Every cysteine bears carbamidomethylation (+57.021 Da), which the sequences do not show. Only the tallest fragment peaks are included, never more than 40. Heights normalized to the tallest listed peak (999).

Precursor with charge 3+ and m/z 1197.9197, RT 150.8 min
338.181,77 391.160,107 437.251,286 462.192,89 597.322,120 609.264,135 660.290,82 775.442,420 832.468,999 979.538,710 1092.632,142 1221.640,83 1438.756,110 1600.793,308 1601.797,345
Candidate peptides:
1) DGAFFAPTVLADVTPEM[Oxidation]NVYSEELFGPAAVVYR, probability 0.90
Calculated mass: 3590.7279 Da
Mass error: +2.6 ppm
Explained intensity: 93%
Backbone bonds with an ion: 10 of 32
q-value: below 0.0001
Precursor neutral mass: 3590.737 Da
Order not shown by the fragments: D1-F4, F5-A6, P7-V19, Y20-E22, P27-V30, Y32-R33
Identified fragments: [(338.18, "y2"), (391.16, "b4"), (437.25, "y3"), (597.32, "PTVLAD internal"), (609.26, "b6"), (775.44, "y7"), (832.47, "y8"), (979.54, "y9"), (1092.63, "y10"), (1221.64, "y11"), (1600.79, "y14"), (1601.80, "y14 M+1")]

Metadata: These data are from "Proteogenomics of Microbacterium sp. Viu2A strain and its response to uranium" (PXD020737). Species sampled: Microbacterium sp. The sample: strain: Viu2A. Enzyme: trypsin. Spectrometer: Q Exactive HF.